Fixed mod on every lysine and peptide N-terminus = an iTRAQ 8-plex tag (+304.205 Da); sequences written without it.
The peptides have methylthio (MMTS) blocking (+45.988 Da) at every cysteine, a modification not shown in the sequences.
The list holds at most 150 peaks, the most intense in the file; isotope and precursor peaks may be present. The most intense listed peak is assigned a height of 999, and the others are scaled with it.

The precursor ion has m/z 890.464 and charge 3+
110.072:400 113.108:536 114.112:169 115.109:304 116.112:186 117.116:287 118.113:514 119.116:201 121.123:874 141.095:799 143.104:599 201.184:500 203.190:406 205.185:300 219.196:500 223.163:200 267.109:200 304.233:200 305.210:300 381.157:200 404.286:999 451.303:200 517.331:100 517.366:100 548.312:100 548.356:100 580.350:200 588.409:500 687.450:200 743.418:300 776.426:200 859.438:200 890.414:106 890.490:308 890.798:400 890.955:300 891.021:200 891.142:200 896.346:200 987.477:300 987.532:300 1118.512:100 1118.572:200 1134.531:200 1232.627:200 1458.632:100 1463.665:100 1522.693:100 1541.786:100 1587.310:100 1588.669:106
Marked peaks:
580.350	y2 +EK
743.418	y3 +Y
987.477	y5 +ED
1118.512	y6 +M
404.286	b1 +V
517.366	b2 +L
588.409	b3 +A
776.426	b11++
110.072	Imm-H
305.210	intact tag
113.108	reporter ion
114.112	reporter ion
115.109	reporter ion
116.112	reporter ion
117.116	reporter ion
118.113	reporter ion
119.116	reporter ion
121.123	reporter ion
Peptide call: VLAVNQENEHLMEDYEK (very likely, 90%)
Mods: only the fixed ones
Elemental formula: C102[13C]14H185N29[15N]2O38S
Calculated mass: 2668.3628 Da
Intensity explained: 45%
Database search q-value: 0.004
Protein: Alpha-actinin-4 (ACTN4, O43707)
Neutral mass: 2668.370 Da

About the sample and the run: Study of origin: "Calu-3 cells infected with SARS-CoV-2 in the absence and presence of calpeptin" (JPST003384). Organism of origin: Homo sapiens. Sample details: strain: Calu-3; material: cells. The digestion used trypsin. MS used: TripleTOF 5600.